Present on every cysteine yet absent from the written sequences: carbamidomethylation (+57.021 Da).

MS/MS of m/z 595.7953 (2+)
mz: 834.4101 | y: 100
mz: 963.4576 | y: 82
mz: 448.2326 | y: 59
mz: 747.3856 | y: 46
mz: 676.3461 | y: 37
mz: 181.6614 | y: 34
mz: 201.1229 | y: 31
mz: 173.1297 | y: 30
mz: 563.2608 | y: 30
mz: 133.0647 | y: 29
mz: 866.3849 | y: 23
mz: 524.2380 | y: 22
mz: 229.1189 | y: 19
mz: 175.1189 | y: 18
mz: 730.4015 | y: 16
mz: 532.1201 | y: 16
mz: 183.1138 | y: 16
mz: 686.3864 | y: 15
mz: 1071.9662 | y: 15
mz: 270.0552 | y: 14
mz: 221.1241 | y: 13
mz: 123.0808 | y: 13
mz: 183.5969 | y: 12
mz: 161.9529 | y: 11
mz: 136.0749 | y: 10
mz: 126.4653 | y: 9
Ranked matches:
  GAVESAIDSWR 99%
PTMs: none
Molecular formula: C51H79N15O18
Precursor mass error: +2.8 ppm
Backbone bonds with an ion: 7 of 10
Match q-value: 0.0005
Taxon: Mycobacterium tuberculosis
Precursor neutral mass: 1189.576 Da
Residues the ladder does not order: G1-V3, S9-W10
Identified fragments:
mz: 834.4101 | y: 100 | ion: y7
mz: 963.4576 | y: 82 | ion: y8
mz: 448.2326 | y: 59 | ion: y3
mz: 747.3856 | y: 46 | ion: y6
mz: 676.3461 | y: 37 | ion: y5
mz: 181.6614 | y: 34 | ion: ?
mz: 201.1229 | y: 31 | ion: int VE-CO
mz: 173.1297 | y: 30 | ion: ?
mz: 563.2608 | y: 30 | ion: y4
mz: 133.0647 | y: 29 | ion: ?
mz: 866.3849 | y: 23 | ion: ?
mz: 524.2380 | y: 22 | ion: ?
mz: 229.1189 | y: 19 | ion: int VE
mz: 175.1189 | y: 18 | ion: y1
mz: 730.4015 | y: 16 | ion: ?
mz: 532.1201 | y: 16 | ion: ?
mz: 183.1138 | y: 16 | ion: ?
mz: 686.3864 | y: 15 | ion: ?
mz: 1071.9662 | y: 15 | ion: ?
mz: 270.0552 | y: 14 | ion: ?
mz: 221.1241 | y: 13 | ion: ?
mz: 123.0808 | y: 13 | ion: ?
mz: 183.5969 | y: 12 | ion: ?
mz: 161.9529 | y: 11 | ion: ?
mz: 136.0749 | y: 10 | ion: ?
mz: 126.4653 | y: 9 | ion: ?

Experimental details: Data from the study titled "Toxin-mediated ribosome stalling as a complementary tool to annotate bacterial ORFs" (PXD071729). Species of origin: Mycobacterium tuberculosis H37Rv. Proteins were proteolysed with trypsin. Tandem mass spectra were obtained on Orbitrap Eclipse.